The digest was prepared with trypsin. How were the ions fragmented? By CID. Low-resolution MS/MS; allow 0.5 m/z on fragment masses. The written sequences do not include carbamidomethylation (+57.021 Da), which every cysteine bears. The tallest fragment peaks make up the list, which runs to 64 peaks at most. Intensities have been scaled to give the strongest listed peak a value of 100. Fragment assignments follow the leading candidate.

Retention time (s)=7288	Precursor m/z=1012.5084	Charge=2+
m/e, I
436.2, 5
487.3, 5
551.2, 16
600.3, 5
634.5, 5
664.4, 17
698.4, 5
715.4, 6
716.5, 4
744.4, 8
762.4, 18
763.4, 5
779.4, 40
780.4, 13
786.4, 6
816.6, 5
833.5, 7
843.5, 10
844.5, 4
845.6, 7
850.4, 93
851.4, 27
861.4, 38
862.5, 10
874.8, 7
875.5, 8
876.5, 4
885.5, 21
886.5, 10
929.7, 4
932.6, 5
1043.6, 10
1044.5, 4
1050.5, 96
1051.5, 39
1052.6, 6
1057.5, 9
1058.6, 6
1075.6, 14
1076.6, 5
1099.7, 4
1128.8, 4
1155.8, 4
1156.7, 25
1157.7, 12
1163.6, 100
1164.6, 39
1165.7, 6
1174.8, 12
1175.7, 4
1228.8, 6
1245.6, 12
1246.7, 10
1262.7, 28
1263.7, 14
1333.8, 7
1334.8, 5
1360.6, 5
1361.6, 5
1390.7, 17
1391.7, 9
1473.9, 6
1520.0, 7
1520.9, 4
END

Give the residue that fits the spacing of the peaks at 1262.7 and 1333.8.
A residue mass of 71.0, that of alanine (A), matches the observed gap of 71.1.

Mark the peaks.
- 436.2: y3 +M(ox)NR
- 551.2: y4 +D
- 664.4: y5 +I
- 779.4: y6 +D
- 850.4: y7 +A
- 1050.5: y9 +TV
- 1163.6: y10 +I
- 1262.7: y11 +V
- 1333.8: y12 +A
- 1390.7: y13 +G
- 634.5: b5
- 762.4: b7 +GA
- 861.4: b8 +V
- 1075.6: b10 +IT
- 1174.8: b11 +V
- 1473.9: b14 +ADI
- 487.3: b4-H2O
- 744.4: b7-H2O
- 843.5: b8-H2O
- 1057.5: b10-H2O
- 1156.7: b11-H2O
- 833.5: a8
- 1245.6: b12 or y11-NH3
- 763.4: b7 isotope
- 780.4: y6 isotope
- 844.5: b8-H2O isotope
- 851.4: y7 isotope
- 862.5: b8 isotope
- 1051.5: y9 isotope
- 1076.6: b10 isotope
- 1157.7: b11-H2O isotope
- 1164.6: y10 isotope
- 1175.7: b11 isotope
- 1263.7: y11 isotope
- 1334.8: y12 isotope
- 1391.7: y13 isotope

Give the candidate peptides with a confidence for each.
YLVEEGAVITVADIDM(ox)NR, 99%

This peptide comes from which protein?
Leucine dehydrogenase (B9G79_08965, A0A1Z3N8C0, Bdellovibrio bacteriovorus), residues 197 to 214.

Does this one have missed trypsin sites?
Missed cleavages: none.

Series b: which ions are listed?
b5, b7, b8, b10, b11 and b14.